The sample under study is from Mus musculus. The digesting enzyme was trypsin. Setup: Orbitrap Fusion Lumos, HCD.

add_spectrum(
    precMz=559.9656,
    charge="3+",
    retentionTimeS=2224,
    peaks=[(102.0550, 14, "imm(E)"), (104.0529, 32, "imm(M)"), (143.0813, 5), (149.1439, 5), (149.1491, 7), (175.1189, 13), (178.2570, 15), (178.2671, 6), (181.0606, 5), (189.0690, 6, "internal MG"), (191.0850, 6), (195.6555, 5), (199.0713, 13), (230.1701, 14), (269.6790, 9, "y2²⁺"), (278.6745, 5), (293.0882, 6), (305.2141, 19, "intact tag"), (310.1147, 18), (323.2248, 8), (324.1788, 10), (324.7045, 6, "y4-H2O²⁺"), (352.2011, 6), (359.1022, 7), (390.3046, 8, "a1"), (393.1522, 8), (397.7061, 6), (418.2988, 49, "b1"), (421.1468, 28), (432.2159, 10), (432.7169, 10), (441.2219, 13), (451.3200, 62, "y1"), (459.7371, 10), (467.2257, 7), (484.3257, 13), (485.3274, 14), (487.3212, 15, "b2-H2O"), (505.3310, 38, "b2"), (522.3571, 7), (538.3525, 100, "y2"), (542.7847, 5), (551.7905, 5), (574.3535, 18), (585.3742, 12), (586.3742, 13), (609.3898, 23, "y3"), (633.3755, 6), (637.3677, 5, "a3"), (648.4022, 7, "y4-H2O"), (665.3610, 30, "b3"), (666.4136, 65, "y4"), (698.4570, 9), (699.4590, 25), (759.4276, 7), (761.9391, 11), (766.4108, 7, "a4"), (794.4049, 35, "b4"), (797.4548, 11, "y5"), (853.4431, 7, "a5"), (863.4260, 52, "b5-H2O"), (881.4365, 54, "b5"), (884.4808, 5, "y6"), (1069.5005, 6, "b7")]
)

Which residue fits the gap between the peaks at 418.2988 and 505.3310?
The gap is 87.0322, which matches serine (S), residue mass 87.0320.

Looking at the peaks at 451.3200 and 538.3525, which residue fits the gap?
Delta = 87.0325; match: serine (S) (residue mass 87.0320).

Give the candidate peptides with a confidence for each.
1) [+304.2071]-ISC[+57.0215]ESMGASK[+304.2071] | near certain